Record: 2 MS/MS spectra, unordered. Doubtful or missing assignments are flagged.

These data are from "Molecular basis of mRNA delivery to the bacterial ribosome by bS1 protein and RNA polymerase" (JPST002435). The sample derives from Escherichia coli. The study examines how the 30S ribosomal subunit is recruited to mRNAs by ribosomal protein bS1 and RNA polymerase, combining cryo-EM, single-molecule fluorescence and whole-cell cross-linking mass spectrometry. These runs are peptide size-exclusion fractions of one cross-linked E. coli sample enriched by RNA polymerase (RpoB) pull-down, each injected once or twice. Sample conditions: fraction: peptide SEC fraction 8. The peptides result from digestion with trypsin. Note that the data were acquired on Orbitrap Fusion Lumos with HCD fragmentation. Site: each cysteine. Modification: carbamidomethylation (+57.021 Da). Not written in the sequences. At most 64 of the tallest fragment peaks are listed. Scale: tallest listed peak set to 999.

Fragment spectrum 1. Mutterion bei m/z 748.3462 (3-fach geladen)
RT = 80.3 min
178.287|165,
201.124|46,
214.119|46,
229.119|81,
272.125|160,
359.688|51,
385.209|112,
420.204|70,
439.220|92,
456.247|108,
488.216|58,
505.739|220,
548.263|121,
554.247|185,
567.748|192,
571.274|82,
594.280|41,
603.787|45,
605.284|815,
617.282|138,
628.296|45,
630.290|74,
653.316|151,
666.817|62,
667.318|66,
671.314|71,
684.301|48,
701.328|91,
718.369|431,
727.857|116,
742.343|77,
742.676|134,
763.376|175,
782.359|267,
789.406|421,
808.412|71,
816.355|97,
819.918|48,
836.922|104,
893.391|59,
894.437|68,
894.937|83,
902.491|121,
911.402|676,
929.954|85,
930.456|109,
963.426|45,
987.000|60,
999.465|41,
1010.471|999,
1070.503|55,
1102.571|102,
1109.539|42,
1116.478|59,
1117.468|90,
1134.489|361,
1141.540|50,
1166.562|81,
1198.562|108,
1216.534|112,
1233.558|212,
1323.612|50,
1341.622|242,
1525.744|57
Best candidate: VNDGPFADFNGVVEEVDYEK 0.99
Calculated monoisotopic mass: 2242.0066 Da
Share of listed intensity explained: 48%
Fragment matches: 439.220 = y3 | 554.247 = y4 | 653.316 = y5 | 782.359 = y6 | 911.402 = y7 | 1010.471 = y8 | 505.739 = y8²⁺ | 1109.539 = y9 | 1166.562 = y10 | 214.119 = b2 | 630.290 = b6 | 701.328 = b7 | 816.355 = b8 | 963.426 = b9 | 1134.489 = b11 | 1233.558 = b12 | 893.391 = y7-H2O | 684.301 = b7-NH3 | 1116.478 = b11-H2O | 1117.468 = b11-NH3 | 1216.534 = b12-NH3 | 742.343 = precursor-H2O³⁺ | 742.676 = precursor-NH3³⁺ | 201.124 = VE-CO internal | 229.119 = VE internal | 385.209 = GVVE internal

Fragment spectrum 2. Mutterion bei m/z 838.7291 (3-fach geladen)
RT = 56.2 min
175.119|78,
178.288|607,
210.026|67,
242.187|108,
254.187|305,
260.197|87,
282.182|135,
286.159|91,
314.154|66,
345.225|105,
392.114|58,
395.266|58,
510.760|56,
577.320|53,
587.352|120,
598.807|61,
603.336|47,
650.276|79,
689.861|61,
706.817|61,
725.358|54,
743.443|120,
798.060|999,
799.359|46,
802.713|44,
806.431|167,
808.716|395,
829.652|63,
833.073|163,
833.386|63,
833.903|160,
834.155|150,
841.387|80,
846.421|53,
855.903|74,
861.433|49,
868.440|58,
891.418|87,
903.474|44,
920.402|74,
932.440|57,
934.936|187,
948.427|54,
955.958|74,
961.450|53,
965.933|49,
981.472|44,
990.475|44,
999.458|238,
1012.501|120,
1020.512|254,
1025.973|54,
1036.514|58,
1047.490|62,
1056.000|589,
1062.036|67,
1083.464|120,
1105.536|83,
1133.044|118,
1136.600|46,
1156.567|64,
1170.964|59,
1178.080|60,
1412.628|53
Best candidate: M(+15.99)DEVIYEEFKGTGNMELHLSR 0.60 or other 0.40
Fragment matches: 175.119 = y1 | 955.958 = y16²⁺ | 1012.501 = y17²⁺ | 1062.036 = y18²⁺ | 392.114 = b3 | 868.440 = y7-NH3